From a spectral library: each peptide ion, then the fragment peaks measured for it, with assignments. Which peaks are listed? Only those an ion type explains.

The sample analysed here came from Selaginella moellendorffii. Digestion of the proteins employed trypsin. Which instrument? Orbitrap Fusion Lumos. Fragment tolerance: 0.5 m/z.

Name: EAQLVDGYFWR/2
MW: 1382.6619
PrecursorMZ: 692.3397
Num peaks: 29
311.24 8 b3-H2O
329.17 5 b3
361.29 8 y2
424.29 16 b4-H2O
442.27 10 b4
508.43 11 y3
509.52 4 y3 M+1
523.32 24 b5-H2O
541.42 21 b5
542.50 6 b5 M+1
592.37 10 y9++
656.57 9 b6
657.43 2 b6 M+1
671.53 8 y4
672.34 2 y4 M+1
683.65 18 precursor-H2O++
728.47 21 y5
729.57 7 y5 M+1
825.59 3 y6-H2O
843.54 100 y6
844.59 32 y6 M+1
858.61 6 b8-H2O
876.61 7 b8
877.69 4 b8 M+1
942.67 28 y7
943.65 17 y7 M+1
1023.77 7 b9
1055.76 15 y8
1056.82 10 y8 M+1
Confidence in the match: 99%

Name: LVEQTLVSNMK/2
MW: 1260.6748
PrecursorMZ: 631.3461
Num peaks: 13
392.37 6 y3
479.37 19 y4
480.36 5 y4 M+1
571.49 9 b5
578.42 15 y5
622.14 100 precursor-H2O++
684.65 6 b6
691.59 13 y6
783.67 14 b7
784.71 5 b7 M+1
792.54 8 y7
870.62 7 b8
920.59 5 y8
Confidence in the match: 99%

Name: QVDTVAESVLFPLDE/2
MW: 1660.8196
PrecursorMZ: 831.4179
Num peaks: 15
473.38 89 y4
474.32 16 y4 M+1
620.45 48 y5
621.51 18 y5 M+1
725.52 8 b7-H2O
733.61 13 y6
743.50 28 b7
919.58 26 y8
1024.76 15 b10-H2O
1042.78 88 b10
1043.63 20 b10 M+1
1119.81 10 y10
1171.78 27 b11-H2O
1189.78 100 b11
1190.79 49 b11 M+1
Confidence in the match: 98%

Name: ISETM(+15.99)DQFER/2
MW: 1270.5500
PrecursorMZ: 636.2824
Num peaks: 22
304.31 5 y2
413.39 7 b4-H2O
451.41 16 y3
536.47 27 y8++
578.44 7 b5
579.63 37 y4
627.30 100 precursor-H2O++
693.48 7 b6
694.47 21 y5
695.46 5 y5 M+1
803.63 6 b7-H2O
821.59 12 b7
841.60 19 y6
842.48 5 y6 M+1
942.59 32 y7
943.59 11 y7 M+1
1071.69 21 y8
1072.67 16 y8 M+1
1097.76 5 b9
1098.79 4 b9 M+1
1158.72 13 y9
1159.64 5 y9 M+1
Confidence in the match: 99%

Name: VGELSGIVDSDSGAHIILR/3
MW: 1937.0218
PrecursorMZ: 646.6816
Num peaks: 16
286.21 4 b3
534.80 13 y10++
543.39 4 b6
592.54 20 y11++
628.32 9 a7
634.54 11 y5-NH3
638.21 13 b7-H2O
639.20 2 b7-H2O M+1
698.72 14 y13++
727.21 70 y14++
761.63 11 y15-H2O++ or y7-H2O
770.77 100 y15++
827.28 37 y16++
866.62 5 y8
891.83 14 y17++
920.38 26 y18++
Confidence in the match: 99%